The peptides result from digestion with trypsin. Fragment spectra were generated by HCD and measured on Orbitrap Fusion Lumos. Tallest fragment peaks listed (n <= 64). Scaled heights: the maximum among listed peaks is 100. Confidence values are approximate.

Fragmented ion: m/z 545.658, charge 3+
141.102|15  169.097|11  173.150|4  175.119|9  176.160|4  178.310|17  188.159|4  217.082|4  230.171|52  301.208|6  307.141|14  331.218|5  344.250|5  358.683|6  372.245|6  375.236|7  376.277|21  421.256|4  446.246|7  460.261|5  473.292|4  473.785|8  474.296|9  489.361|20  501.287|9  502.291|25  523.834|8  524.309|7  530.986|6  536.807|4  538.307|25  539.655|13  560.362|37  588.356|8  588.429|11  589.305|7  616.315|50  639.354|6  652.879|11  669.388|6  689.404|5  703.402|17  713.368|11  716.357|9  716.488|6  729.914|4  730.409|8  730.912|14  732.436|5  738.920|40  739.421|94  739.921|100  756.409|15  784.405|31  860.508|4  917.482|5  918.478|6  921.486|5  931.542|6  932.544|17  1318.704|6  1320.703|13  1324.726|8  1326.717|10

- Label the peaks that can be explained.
  whole tag 230.171, y3 560.362, b5²⁺ 538.307, y1 376.277, precursor-H2O³⁺ 539.655, y7²⁺ 652.879, y6²⁺ 588.356, y5²⁺ 523.834, b4²⁺ 473.785, b3 589.305, y4 689.404, b2 460.261, b1 331.218

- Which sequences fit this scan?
  (+229.16)-TEEK(+229.16)EPSK(+229.16)
Certainty: 0.99

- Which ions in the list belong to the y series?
  y1, y3, y4, y5, y6 and y7.

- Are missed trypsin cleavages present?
  The enzyme failed to cut after K4, giving a count of 1.

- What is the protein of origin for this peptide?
  Ribulose bisphosphate carboxylase/oxygenase activase, chloroplastic (At2g39730, A0A178VW63), residues 439 to 446.